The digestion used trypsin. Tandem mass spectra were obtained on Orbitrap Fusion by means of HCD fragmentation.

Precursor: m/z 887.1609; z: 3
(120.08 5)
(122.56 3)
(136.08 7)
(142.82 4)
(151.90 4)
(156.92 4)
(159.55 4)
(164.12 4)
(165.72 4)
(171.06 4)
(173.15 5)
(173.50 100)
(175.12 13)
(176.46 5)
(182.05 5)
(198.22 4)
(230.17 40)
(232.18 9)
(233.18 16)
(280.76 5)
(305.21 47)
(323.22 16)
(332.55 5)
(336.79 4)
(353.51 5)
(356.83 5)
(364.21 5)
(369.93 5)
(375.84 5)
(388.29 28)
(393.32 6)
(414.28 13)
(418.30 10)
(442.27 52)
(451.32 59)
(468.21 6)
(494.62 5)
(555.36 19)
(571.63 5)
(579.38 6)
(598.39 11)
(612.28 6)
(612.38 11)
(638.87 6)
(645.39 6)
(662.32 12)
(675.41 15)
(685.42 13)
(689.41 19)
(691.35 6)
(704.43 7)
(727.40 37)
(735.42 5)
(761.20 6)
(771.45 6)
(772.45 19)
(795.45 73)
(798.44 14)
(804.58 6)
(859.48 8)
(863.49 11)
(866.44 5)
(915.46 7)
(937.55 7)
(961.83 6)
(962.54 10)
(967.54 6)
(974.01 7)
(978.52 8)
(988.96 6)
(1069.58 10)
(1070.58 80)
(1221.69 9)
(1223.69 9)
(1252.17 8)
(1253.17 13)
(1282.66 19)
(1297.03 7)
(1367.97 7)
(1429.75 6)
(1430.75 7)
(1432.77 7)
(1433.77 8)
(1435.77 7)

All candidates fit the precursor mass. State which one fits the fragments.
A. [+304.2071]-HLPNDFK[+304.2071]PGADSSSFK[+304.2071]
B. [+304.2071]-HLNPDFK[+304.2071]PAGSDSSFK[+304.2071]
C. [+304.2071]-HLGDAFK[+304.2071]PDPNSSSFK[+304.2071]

Option: C; peptide: [+304.2071]-HLGDAFK[+304.2071]PDPNSSSFK[+304.2071].

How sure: confident, 99%
Annotated peaks: 120.08 (imm. F), 305.21 (whole tag), 364.21 (b4^2), 414.28 (a1), 442.27 (b1), 451.32 (y1), 555.36 (b2), 598.39 (y2), 612.38 (b3), 645.39 (internal-K[+304.2071]PD), 685.42 (y3), 689.41 (b7^2), 727.40 (b4), 772.45 (y4), 795.45 (b9^2), 798.44 (b5), 859.48 (y5), 1070.58 (y7), 1282.66 (y9)